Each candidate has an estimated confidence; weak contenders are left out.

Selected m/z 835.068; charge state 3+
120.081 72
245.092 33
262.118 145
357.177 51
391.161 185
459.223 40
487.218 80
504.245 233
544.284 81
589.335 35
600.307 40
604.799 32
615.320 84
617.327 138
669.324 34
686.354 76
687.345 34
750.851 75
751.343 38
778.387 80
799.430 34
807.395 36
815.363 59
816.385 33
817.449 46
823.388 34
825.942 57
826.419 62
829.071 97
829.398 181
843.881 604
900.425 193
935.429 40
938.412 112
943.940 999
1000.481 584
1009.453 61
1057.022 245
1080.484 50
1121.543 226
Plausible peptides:
1) FNELISLGEYEKAAC(cam)YAANSPR [99%]
Modifications: carbamidomethylation on C15
Elemental formula: C110H167N29O36S
Calculated mass: 2502.1849 Da
Bonds covered: 15 of 21
Observed mass: 2502.182 Da
Order not fixed by the main ion series: F1-N2, Y10-E11, A18-R22
Explained peaks:
120.081 72 imm(F)
245.092 33 b2-NH3
262.118 145 b2
357.177 51 NEL internal
391.161 185 b3
459.223 40 none
487.218 80 b4-NH3
504.245 233 b4
544.284 81 y5
589.335 35 a5
600.307 40 b5-NH3
604.799 32 y11++
615.320 84 y6
617.327 138 b5
669.324 34 none
686.354 76 b6-H2O
687.345 34 none
750.851 75 y13++
751.343 38 none
778.387 80 y7
799.430 34 b7-H2O
807.395 36 none
815.363 59 y14++
816.385 33 none
817.449 46 b7
823.388 34 none
825.942 57 none
826.419 62 none
829.071 97 p-H2O+++
829.398 181 p-NH3+++
843.881 604 y15++
900.425 193 y16++
935.429 40 y17-NH3++
938.412 112 y8
943.940 999 y17++
1000.481 584 y18++
1009.453 61 y9
1057.022 245 y19++
1080.484 50 y10
1121.543 226 y20++

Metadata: For these spectra the fragmentation method was HCD. These are synthetic peptides, not a digest.